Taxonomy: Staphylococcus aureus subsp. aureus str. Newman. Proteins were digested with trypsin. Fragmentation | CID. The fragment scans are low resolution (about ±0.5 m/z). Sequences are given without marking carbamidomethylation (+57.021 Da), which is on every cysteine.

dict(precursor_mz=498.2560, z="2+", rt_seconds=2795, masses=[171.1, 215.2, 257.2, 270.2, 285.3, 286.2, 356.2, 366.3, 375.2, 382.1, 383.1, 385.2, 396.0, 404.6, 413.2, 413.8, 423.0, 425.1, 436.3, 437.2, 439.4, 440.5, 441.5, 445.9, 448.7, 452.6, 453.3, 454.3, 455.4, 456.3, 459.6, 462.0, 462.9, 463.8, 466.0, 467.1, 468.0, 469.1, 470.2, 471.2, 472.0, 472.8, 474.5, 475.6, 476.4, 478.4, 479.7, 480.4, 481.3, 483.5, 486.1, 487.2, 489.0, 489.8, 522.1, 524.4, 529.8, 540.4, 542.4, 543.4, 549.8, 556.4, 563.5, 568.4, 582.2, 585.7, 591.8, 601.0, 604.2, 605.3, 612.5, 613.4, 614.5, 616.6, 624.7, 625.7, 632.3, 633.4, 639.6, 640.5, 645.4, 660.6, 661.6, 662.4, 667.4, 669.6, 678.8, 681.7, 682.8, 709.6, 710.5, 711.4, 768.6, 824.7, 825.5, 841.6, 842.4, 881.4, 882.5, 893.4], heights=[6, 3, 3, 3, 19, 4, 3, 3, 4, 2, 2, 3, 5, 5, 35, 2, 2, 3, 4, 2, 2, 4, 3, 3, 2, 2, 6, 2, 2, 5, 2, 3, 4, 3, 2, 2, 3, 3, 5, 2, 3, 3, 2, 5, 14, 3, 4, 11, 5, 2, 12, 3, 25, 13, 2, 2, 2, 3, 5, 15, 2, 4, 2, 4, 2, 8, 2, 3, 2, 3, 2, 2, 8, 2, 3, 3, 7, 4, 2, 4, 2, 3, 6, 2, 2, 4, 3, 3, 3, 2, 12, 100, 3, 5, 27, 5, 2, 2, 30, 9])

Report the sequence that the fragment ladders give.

Charge 2+ and m/z 498.2560 put the neutral mass of the precursor at 994.497 Da.

y series read C-terminus first; origin at water plus a proton (19.018):
y2 270.2: +251.2 = a gap that may be H + N (this step gives no order)
y3 456.3: +186.1 = W
y4 543.4: +87.1 = S
y6 711.4: +168.0 = a gap that may be A + P (this step gives no order)
y7 825.5: +114.1 = N
y8 882.5: +57.0 = G
From the final y ion to the whole peptide (MH+): 113.0 = L/I

b-ion series, N-terminus onward, starting at 1.007 (a proton):
b? 285.3: +284.3 = a gap that may be F + H, or H + M(+15.99), or K/Q + R (this step gives no order)
b? 453.3: +168.0 = a gap that may be A + P (this step gives no order)
b? 540.4: +87.1 = S
b? 841.6: +301.2 = a gap that may be D + W (this step gives no order)
Delta (MH+ - H2O - last b): 135.9 = an unresolved gap

From b 841.6, y 270.2 and the neutral mass: 115.3 = D

Reading, N- to C-terminus: LGN<168.0>SWD<135.9> (unresolved stretches are given as masses). L stands for leucine or isoleucine, which have the same mass.

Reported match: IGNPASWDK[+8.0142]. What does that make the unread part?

The gap of 168.0 is PA, calculated 168.090.
The gap of 135.9 is K[+8.0142], calculated 136.109.
The whole peptide comes to 994.496 Da, against 994.497 measured.

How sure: 99%
Annotation: 257.2 [a3] | 270.2 [y2] | 285.3 [b3] | 413.2 [y7^2] | 453.3 [b5] | 454.3 [b5 13C] | 456.3 [y3] | 540.4 [b6] | 543.4 [y4] | 711.4 [y6] | 825.5 [y7] | 841.6 [b8] | 842.4 [b8 13C] | 882.5 [y8]